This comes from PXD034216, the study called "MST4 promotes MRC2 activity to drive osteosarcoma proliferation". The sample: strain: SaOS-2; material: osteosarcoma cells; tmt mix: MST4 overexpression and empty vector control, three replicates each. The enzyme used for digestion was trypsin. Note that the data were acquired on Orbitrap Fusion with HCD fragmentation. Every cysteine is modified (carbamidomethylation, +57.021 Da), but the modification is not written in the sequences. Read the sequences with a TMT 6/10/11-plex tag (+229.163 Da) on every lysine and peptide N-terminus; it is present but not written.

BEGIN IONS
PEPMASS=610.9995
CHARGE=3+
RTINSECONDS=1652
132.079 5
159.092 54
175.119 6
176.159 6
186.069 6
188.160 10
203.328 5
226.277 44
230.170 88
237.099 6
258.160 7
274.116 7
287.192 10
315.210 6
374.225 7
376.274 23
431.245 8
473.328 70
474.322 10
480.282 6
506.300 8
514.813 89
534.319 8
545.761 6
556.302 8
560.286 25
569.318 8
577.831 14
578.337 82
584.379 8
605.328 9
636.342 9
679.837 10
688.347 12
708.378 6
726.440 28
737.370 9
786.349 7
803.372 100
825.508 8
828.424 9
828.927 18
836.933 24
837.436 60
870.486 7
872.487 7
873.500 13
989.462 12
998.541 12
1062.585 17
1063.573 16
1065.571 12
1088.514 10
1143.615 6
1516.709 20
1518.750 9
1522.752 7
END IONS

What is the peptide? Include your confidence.
GSGEQDWVNRPK - almost certain, 99%

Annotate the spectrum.
y1 = 376.274 | y2 = 473.328 | y6²⁺ = 514.813 | b1 = 287.192 | b2 = 374.225 | b3 = 431.245 | b4 = 560.286 | b5 = 688.347 | b6 = 803.372 | b7 = 989.462 | b8 = 1088.514 | b10²⁺ = 679.837 | y4-NH3 = 726.440 | y5-NH3 = 825.508 | y6-NH3²⁺ = 506.300 | b6-NH3 = 786.349 | prec-NH3³⁺ = 605.328 | WVNR internal = 556.302 | W immonium = 159.092 | whole tag = 230.170

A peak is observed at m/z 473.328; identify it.
Identity of m/z 473.328: y2 - the last 2 residues (PK), charge 1+.

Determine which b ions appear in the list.
b1, b2, b3, b4, b5, b6, b7, b8 and b10.

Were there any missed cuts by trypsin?
No site was missed.